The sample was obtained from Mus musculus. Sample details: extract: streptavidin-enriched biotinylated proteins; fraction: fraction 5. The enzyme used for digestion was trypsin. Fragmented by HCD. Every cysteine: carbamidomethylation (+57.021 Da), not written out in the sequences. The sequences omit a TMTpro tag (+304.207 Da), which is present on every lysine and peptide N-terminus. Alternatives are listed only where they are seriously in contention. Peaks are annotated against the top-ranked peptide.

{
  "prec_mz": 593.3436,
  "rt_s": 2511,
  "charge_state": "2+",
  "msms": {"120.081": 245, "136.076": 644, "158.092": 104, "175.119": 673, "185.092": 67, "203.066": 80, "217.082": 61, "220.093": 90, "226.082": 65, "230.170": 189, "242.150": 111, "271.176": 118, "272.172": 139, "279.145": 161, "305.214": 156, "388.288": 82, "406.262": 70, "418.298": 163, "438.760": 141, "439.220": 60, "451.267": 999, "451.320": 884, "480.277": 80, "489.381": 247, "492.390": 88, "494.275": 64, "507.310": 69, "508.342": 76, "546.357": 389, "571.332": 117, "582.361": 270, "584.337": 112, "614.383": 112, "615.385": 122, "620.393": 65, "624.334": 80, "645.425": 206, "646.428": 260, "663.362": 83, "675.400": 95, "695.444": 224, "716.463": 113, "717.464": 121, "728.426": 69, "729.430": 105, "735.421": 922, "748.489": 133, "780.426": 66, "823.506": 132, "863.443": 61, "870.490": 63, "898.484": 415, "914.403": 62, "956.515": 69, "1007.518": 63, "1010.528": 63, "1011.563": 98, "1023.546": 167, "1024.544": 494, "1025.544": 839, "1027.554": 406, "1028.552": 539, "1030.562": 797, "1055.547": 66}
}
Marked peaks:
y1 +R	175.12
y3 +YL	451.27
y6 +TLD	780.43
b1 +T	406.26
b2 +T	507.31
b3 +L	620.39
b4 +D	735.42
b5 +Y	898.48
b6 +L	1011.56
y1-NH3	158.09
y2-NH3	271.18
a5	870.49
parent-H2O++	584.34
Y immonium	136.08
whole tag	305.21
Rank 1: TTLDYLR
Reliability: 95%
PTMs: only the fixed ones | Explained intensity: 33% | Protein match: DCN1-like protein 4 (Dcun1d4, Q8CCA0) | Protein positions: 178-184 | Neutral mass: 1184.673 Da | Order not fixed by the main ion series: none